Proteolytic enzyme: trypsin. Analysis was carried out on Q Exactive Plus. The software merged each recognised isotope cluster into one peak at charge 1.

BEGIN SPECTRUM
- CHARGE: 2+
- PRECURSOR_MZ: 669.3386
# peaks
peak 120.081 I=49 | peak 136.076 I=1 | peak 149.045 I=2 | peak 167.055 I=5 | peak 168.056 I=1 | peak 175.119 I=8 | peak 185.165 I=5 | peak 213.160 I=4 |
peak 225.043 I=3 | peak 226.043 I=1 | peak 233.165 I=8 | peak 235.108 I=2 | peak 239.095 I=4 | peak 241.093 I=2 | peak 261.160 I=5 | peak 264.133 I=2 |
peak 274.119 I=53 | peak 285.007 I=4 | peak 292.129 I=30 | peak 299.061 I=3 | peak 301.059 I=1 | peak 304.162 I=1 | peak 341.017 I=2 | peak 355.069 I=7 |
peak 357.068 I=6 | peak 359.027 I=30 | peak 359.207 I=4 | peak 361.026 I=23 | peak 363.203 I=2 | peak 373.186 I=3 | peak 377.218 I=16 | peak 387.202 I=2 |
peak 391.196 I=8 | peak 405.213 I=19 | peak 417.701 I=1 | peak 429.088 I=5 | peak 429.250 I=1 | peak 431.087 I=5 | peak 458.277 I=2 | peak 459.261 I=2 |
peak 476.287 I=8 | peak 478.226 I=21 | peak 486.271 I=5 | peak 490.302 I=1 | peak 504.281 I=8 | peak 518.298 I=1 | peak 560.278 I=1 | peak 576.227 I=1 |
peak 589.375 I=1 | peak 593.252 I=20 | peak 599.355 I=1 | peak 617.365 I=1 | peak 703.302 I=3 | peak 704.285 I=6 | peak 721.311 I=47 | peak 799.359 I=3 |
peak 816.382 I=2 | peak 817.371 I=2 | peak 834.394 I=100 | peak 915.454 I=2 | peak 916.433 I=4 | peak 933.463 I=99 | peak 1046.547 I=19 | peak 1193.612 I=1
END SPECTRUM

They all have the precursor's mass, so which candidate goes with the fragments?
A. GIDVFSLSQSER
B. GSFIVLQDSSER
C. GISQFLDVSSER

B. Matching b and y ions: 3 for A, 15 for B and 4 for C.

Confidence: 0.99
Assigned peaks: immonium F (120.081) | y1 (175.119) | IV-CO internal (185.165) | IV internal (213.160) | FI-CO internal (233.165) | SF internal (235.108) | FI internal (261.160) | a3 (264.133) | b3-H2O (274.119) | b3 (292.129) | y2 (304.162) | y3-H2O (373.186) | a4 (377.218) | b4-H2O (387.202) | y3 (391.196) | b4 (405.213) | y7 2+ (417.701) | a5 (476.287) | y4 (478.226) | b5-H2O (486.271) | b5 (504.281) | y5-NH3 (576.227) | y5 (593.252) | b6-H2O (599.355) | b6 (617.365) | y6-H2O (703.302) | y6-NH3 (704.285) | y6 (721.311) | y7-H2O (816.382) | y7-NH3 (817.371) | y7 (834.394) | y8-H2O (915.454) | y8-NH3 (916.433) | y8 (933.463) | y9 (1046.547) | y10 (1193.612)